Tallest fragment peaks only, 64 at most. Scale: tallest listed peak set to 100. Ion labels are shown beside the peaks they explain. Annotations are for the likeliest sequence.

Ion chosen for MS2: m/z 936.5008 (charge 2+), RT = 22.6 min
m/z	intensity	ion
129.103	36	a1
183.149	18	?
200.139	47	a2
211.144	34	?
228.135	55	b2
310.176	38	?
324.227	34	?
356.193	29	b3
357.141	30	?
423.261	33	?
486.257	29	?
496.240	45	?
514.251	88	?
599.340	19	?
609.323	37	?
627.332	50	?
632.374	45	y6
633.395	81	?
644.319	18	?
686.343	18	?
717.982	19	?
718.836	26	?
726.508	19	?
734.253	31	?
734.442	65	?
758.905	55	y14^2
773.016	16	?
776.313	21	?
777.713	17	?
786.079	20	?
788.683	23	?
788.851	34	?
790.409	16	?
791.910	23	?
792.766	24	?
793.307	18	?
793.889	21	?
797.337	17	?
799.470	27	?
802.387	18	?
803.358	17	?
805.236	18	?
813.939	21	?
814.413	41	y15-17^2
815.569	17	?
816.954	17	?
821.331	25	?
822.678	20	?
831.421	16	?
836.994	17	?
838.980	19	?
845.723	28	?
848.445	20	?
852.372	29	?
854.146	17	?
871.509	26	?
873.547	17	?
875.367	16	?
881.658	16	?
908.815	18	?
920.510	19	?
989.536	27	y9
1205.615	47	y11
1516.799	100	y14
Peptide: (+57.02)-VAQPTITDNKDGTVTVR
Estimated probability: 35%
Also possible: none of these (prob. 65%)

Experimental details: Organism(s): Homo sapiens. Experimental condition: strain: HEK293T; material: cells; treatment: paclitaxel (mitotic arrest); time: mitosis; medium: DMEM with 10% fetal bovine serum; extract: anti-FLAG immunoprecipitation, in-gel digest. Proteins were proteolysed with trypsin. MS2 spectra: HCD, acquired on Q Exactive HF.